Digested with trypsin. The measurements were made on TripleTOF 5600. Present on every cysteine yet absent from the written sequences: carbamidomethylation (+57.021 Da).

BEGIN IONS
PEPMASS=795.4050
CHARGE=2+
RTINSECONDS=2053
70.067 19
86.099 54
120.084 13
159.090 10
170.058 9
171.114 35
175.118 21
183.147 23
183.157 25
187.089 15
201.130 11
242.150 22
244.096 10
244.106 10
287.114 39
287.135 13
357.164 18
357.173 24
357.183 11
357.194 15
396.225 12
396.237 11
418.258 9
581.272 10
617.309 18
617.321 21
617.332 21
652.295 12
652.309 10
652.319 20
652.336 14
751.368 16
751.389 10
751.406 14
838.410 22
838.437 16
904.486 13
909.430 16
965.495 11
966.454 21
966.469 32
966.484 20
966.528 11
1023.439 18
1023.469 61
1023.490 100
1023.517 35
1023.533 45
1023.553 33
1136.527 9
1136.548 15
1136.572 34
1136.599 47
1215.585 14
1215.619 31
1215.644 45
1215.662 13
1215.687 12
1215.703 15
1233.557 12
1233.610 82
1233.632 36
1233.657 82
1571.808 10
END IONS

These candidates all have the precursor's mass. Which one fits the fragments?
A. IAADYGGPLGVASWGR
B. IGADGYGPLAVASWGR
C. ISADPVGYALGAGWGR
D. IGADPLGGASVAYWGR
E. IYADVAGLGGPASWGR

(D)
Match counts for b and y ions: 1 for A, 6 for B, 1 for C, 13 for D and 1 for E.

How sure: very strong
Identified fragments:
ion	m/z
y10	1023.490
immonium L/I	86.099
y12	1233.632
b2	171.114
y11	1136.572
y12-H2O	1215.619
b4	357.173
b3	242.150
y7	838.410
y12^2	617.321
y1	175.118
y9	966.484
y5	652.319
immonium P	70.067
PLGGA internal	396.225
y4	581.272
y6	751.389
immonium W	159.090